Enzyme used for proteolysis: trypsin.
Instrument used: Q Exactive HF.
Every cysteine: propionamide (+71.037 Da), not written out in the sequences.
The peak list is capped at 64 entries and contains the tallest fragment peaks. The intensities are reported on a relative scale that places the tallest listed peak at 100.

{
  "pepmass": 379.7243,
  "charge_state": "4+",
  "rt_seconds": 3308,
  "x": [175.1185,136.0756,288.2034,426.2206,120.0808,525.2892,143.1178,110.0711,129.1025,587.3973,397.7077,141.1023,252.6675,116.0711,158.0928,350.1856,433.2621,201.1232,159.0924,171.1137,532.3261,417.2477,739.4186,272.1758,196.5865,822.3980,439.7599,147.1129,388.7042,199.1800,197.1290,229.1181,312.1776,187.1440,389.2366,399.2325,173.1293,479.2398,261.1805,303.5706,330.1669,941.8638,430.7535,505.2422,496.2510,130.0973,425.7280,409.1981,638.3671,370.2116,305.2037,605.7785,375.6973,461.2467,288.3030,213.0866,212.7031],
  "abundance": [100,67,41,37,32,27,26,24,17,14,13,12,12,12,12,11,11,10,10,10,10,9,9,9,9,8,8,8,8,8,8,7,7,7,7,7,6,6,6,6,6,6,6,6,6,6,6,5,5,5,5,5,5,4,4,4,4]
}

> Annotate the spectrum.
  110.0711 immonium H
  158.0928 y(1)-NH3+
  175.1185 y(1)+
  312.1776 y(2)+
  330.1669 int. VET
  370.2116 y(6)++
  389.2366 b(7)++
  409.1981 y(3)-NH3+
  425.7280 y(7)-H2O++
  426.2206 y(3)+
  430.7535 b(8)-H2O++
  433.2621 b(4)-NH3+
  439.7599 b(8)++
  525.2892 y(4)+
  532.3261 b(5)-NH3+
  638.3671 y(5)+
  739.4186 y(6)+

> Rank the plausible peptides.
KLHAVVETLVNHR
Estimated probability: 99%

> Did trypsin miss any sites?
1; cleavage was missed after K1.

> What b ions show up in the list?
b7 and b8.

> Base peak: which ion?
Ion: y(1)+. m/z: 175.1185. Corresponds to the last residue (R), charge 1+.

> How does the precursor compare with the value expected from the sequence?
Calculated m/z: 379.7243; error: 0.0 ppm.